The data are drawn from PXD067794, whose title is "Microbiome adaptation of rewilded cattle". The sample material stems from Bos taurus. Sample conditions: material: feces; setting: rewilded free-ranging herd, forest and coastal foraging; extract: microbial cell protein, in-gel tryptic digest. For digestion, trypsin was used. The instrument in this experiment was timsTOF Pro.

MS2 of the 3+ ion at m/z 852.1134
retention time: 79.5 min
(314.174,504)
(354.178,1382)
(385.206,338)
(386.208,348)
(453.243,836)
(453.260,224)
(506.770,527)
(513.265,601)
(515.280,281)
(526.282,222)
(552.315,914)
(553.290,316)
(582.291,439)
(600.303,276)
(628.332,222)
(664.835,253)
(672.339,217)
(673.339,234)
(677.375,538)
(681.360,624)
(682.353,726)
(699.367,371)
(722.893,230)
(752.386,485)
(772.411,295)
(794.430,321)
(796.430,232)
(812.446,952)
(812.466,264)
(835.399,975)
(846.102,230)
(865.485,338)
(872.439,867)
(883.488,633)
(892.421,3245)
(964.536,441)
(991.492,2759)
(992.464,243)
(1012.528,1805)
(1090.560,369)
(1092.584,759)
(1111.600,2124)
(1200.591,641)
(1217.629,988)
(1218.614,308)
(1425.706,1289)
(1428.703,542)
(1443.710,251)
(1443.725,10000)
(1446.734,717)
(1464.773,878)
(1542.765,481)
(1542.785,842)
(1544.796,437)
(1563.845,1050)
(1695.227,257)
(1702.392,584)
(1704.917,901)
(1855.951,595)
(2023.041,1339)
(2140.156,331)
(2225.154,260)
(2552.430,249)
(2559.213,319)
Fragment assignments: y5 = 672.339, y6 = 835.399, y7 = 892.421, y8 = 991.492, y9 = 1090.560, y10 = 1218.614, y12 = 1443.725, y13 = 1542.785, y16 = 1855.951, b3 = 314.174, b4 = 385.206, b5 = 513.265, b6 = 600.303, b7 = 699.367, b8 = 812.446, b9 = 883.488, b10 = 1012.528, b11 = 1111.600, b14 = 1464.773, b15 = 1563.845, y10-H2O = 1200.591, y11-H2O++ = 664.835, y12-H2O = 1425.706, b6-H2O = 582.291, b7-H2O = 681.360, b7-NH3 = 682.353, b8-H2O = 794.430, b9-H2O = 865.485, b14-H2O = 1446.734, p-H2O+++ = 846.102, internal PQQ = 354.178, internal VPQQ = 453.243, internal PQQVV = 552.315
Candidate: EALAQSVLAEVPQQVVGYFNTYK
Match confidence: 99%
Also possible: none found
Modifications: none; Calculated monoisotopic mass: 2553.3115 Da; Precursor error: +2.7 ppm; Backbone bonds with an ion: 15 of 22; Precursor neutral mass: 2553.318 Da